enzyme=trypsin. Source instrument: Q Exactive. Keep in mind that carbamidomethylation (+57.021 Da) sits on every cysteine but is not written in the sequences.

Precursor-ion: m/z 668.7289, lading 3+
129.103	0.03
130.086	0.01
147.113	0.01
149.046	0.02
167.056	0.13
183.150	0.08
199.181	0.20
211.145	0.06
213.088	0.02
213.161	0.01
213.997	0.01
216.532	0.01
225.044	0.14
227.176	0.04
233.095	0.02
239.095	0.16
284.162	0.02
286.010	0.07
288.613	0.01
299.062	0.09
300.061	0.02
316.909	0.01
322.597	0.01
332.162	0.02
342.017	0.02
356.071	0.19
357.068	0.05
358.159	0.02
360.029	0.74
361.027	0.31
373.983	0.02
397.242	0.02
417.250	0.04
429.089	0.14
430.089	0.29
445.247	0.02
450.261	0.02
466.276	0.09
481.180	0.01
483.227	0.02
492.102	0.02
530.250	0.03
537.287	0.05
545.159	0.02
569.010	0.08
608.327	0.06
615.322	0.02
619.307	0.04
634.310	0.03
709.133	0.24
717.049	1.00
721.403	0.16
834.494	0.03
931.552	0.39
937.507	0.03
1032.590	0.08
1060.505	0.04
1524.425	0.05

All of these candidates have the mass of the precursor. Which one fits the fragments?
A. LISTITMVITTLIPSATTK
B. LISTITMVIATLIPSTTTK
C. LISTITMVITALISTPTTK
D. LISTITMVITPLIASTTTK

(D)

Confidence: firm, 99%
Annotated peaks: 147.113 [y1+], 450.261 [y4+], 537.287 [y5+], 608.327 [y6+], 721.403 [y7+], 834.494 [y8+], 931.552 [y9+], 466.276 [y9++], 1032.590 [y10+], 227.176 [b2+], 129.103 [y1-H2O+], 130.086 [y1-NH3+], 397.242 [b4-H2O+], 199.181 [a2+], 332.162 [internal-TMV], 445.247 [internal-ITMV]